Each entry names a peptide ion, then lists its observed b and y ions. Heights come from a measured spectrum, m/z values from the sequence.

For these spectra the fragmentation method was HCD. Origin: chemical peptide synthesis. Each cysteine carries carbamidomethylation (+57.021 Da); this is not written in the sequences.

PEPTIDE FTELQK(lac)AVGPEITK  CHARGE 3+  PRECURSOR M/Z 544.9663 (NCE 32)
• 147.113/214 y1+
• 248.160/196 y2+
• 249.123/156 b2+
• 294.174/136 y5++
• 322.684/34 y6++
• 361.245/173 y3+
• 378.166/205 b3+
• 410.216/235 b6++
• 445.735/22 b7++
• 490.287/83 y4+
• 491.250/147 b4+
• 507.795/6 y9++
• 571.824/18 y10++
• 572.306/14 b10++
• 587.340/302 y5+
• 619.309/311 b5+
• 644.361/1000 y6+
• 693.369/31 b12++
• 743.430/614 y7+
• 814.467/282 y8+
• 819.425/319 b6+
• 890.462/124 b7+
• 1014.583/11 y9+

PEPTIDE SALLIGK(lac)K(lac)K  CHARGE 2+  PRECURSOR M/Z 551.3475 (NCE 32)
• 147.113/194 y1+
• 159.076/373 b2+
• 272.160/1000 b3+
• 347.229/160 y2+
• 359.229/35 y5++
• 385.245/200 b4+
• 498.329/27 b5+
• 547.345/106 y3+
• 604.366/750 y4+
• 717.451/659 y5+
• 830.535/340 y6+
• 943.619/89 y7+

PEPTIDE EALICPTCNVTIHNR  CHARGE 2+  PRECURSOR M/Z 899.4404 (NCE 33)
• 175.119/51 y1+
• 201.087/391 b2+
• 289.162/74 y2+
• 314.171/462 b3+
• 426.221/191 y3+
• 427.255/63 b4+
• 539.305/60 y4+
• 557.775/23 y9++
• 587.286/9 b5+
• 606.301/133 y10++
• 640.353/130 y5+
• 686.316/142 y11++
• 739.421/49 y6+
• 742.858/12 y12++
• 799.401/8 y13++
• 853.464/79 y7+
• 1013.495/99 y8+
• 1114.542/78 y9+
• 1211.595/1000 y10+
• 1371.626/587 y11+
• 1484.710/97 y12+
• 1597.794/11 y13+